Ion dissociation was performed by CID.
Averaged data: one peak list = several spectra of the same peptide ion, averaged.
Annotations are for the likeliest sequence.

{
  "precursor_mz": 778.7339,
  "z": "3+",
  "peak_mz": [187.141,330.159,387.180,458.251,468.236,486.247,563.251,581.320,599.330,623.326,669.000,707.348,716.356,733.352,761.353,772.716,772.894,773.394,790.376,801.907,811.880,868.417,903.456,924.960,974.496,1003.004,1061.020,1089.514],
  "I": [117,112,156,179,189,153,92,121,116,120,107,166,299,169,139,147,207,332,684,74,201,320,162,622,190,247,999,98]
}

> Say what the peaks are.
563.251 y4, 733.352 y6, 790.376 y7, 903.456 y8, 974.496 y9, 1089.514 y10, 761.353 y14 2+, 811.880 y15 2+, 868.417 y16 2+, 924.960 y17 2+, 1003.004 y19 2+, 669.000 y19 3+, 330.159 b3, 387.180 b4, 486.247 b5, 599.330 b6, 623.326 b12 2+, 716.356 b14 2+, 772.894 b15 2+, 468.236 b5-H2O, 581.320 b6-H2O, 707.348 b14-H2O 2+, 187.141 a2, 458.251 a5, 772.716 parent-H2O 3+, 773.394 b15 2+ 13C

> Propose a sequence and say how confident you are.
{"TIDGVIITHSHADAIGGLDC(cam)LR": 0.99}